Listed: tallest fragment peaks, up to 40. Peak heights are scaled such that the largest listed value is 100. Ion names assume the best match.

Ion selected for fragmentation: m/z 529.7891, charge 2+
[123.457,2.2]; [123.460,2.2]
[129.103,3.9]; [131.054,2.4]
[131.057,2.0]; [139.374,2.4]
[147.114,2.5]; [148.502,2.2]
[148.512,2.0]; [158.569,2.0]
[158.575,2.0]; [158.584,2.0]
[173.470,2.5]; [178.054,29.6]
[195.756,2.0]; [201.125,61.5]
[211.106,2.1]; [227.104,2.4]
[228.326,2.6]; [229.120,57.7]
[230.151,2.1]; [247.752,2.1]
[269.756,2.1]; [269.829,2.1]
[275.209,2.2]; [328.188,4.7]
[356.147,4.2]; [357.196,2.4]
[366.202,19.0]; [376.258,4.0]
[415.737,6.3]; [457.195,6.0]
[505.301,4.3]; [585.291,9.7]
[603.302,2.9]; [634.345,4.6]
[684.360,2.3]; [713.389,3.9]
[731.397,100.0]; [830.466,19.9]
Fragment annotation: 147.114 y1 | 275.209 y2 | 376.258 y3 | 505.301 y4 | 634.345 y5 | 731.397 y6 | 366.202 y6^2+ | 830.466 y7 | 415.737 y7^2+ | 229.120 b2 | 328.188 b3 | 129.103 y1-H2O | 713.389 y6-H2O | 357.196 y6-H2O^2+ | 211.106 b2-H2O | 201.125 a2 | 227.104 int(PE) | 230.151 int(TK) | 356.147 int(PEE) | 457.195 int(PEET) | 585.291 int(PEETK)
Top candidate: DIVPEETKK [99%]
Monoisotopic mass: 1057.5655 Da | Mass error: -1.8 ppm | Intensity explained: 82% | Backbone bonds with an ion: 7 of 8 | Stretches of unproven order: D1-I2

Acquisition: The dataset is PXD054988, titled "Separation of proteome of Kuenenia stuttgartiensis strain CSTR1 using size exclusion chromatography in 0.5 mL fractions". Biological source: Candidatus Kuenenia stuttgartensis. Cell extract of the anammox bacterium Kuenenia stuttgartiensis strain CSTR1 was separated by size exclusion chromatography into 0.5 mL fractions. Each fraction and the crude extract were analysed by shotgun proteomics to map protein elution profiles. Sample details: run type: fraction series; strain: CSTR1; material: cell extract; extract: size exclusion fraction F18 (0.5 mL); fraction: F18. The protease used was trypsin. The spectra come from Orbitrap Fusion, and fragmentation was by HCD.